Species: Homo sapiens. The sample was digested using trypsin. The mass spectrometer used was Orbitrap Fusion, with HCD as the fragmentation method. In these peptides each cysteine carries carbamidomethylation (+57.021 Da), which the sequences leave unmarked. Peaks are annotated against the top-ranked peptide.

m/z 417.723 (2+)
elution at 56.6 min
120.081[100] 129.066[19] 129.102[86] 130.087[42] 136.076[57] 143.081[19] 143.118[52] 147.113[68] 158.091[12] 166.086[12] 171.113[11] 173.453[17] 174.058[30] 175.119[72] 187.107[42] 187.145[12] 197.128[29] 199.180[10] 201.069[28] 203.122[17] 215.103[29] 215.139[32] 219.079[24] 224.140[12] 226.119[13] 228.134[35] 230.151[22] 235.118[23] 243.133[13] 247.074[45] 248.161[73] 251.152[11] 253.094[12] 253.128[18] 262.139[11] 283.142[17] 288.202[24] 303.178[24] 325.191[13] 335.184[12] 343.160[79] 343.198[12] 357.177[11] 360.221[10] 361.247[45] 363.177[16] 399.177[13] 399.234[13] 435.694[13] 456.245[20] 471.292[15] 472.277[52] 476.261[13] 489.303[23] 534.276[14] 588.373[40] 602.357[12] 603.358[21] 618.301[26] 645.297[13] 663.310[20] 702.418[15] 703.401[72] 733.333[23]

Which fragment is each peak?
y1 +K (147.113), y2 +T (248.161), y3 +L (361.247), y4 +Q (489.303), y5 +V (588.373), y6 +D (703.401), b2 +MD (247.074), y1-H2O (129.102), y1-NH3 (130.087), y2-H2O (230.151), y4-H2O (471.292), y4-NH3 (472.277), y6-H2O(2+) (343.198), a2 (219.079), internal DVQ (343.160), internal DVQL (456.245)

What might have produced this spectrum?
MDVQLTK 0.99